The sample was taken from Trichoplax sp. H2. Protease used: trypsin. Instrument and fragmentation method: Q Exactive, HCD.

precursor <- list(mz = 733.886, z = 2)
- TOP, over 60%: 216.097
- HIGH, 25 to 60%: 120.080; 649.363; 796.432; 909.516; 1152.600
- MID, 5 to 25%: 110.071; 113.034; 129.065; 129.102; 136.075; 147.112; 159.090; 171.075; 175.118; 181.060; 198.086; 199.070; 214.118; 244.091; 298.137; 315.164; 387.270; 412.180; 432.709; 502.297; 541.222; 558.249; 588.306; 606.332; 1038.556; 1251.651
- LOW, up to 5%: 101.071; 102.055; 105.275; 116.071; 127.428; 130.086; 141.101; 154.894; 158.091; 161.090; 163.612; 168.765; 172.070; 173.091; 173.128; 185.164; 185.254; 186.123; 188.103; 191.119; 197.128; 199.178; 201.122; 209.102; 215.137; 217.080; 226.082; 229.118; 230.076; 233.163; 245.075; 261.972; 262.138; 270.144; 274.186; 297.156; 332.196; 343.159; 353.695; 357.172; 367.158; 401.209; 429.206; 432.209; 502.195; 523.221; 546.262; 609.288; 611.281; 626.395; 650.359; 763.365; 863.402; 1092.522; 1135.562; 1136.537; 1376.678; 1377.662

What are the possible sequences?
#1 TNVNEIFFDLVR: confident

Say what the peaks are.
102.055 = E immonium | 120.080 = F immonium | 158.091 = y1-NH3 | 175.118 = y1 | 186.123 = internal-NV-CO | 188.103 = a2 | 198.086 = b2-H2O | 199.070 = b2-NH3 | 201.122 = internal-DL-CO | 214.118 = internal-NV | 216.097 = b2 | 226.082 = internal-NE-H2O | 229.118 = internal-DL | 244.091 = internal-NE | 274.186 = y2 | 297.156 = b3-H2O | 298.137 = b3-NH3 | 315.164 = b3 | 343.159 = internal-VNE | 357.172 = internal-NEI | 387.270 = y3 | 401.209 = a4 | 412.180 = b4-NH3 | 429.206 = b4 | 502.297 = y4 | 541.222 = b5-NH3 | 558.249 = b5 | 649.363 = y5 | 796.432 = y6 | 909.516 = y7 | 1038.556 = y8 | 1152.600 = y9

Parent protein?
small monomeric GTPase (TRIADDRAFT_55369, B3RUQ0, Trichoplax adhaerens), residues 152 to 163.

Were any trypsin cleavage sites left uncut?
Zero.

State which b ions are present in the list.
b2, b3, b4 and b5.